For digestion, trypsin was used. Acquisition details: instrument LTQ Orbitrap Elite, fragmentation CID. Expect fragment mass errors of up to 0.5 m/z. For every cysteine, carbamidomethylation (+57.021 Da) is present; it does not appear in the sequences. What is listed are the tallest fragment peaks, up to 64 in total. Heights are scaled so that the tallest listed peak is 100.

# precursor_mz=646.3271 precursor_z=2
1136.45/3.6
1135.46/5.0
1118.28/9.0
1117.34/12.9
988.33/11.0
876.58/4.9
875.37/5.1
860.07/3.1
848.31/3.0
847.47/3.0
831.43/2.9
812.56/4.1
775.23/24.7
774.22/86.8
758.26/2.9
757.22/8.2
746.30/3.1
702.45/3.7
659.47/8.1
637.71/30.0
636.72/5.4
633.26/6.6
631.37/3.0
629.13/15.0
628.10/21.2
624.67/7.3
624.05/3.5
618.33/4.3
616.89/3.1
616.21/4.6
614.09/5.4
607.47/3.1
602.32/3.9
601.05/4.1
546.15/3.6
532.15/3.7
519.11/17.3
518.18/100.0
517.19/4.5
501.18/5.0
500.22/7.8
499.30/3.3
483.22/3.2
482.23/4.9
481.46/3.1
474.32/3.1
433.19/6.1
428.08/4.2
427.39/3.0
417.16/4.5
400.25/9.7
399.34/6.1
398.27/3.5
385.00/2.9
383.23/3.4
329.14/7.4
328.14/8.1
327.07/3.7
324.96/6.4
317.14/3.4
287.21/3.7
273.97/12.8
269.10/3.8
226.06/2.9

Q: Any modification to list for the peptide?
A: None to report.

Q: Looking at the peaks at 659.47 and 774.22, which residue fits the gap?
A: The spacing of 114.75 matches aspartate (D), whose residue mass is 115.03.

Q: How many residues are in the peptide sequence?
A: The peptide is 10 residues long.

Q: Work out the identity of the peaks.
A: 518.18 is y4, 633.26 is y5 +D, 1135.46 is y9, 546.15 is b4, 659.47 is b5 +I, 774.22 is b6 +D, 875.37 is b7 +T, 988.33 is b8 +L, 1117.34 is b9 +E, 400.25 is y3-17, 500.22 is y4-18, 616.21 is y5-17, 428.08 is b3-17, 757.22 is b6-17, 637.71 is precursor-18^2, 519.11 is y4 M+1, 758.26 is b6-17 M+1, 775.23 is b6 M+1, 1118.28 is b9 M+1, 1136.45 is y9 M+1

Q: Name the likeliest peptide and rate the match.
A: RCQTIDTLER
Assignment confidence: almost certain
Next best: none in contention

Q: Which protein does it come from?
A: Hemolysin expression-modulating protein Hha (hha, P0ACE5), residues 17 to 26.

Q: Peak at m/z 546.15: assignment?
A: The signal at m/z 546.15 is annotated b4: the first 4 residues (RCQT), charge 1+.

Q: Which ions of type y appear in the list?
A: y4, y5 and y9.

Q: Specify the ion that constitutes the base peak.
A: m/z 518.18 corresponds to y4, i.e. the last 4 residues (TLER), charge 1+.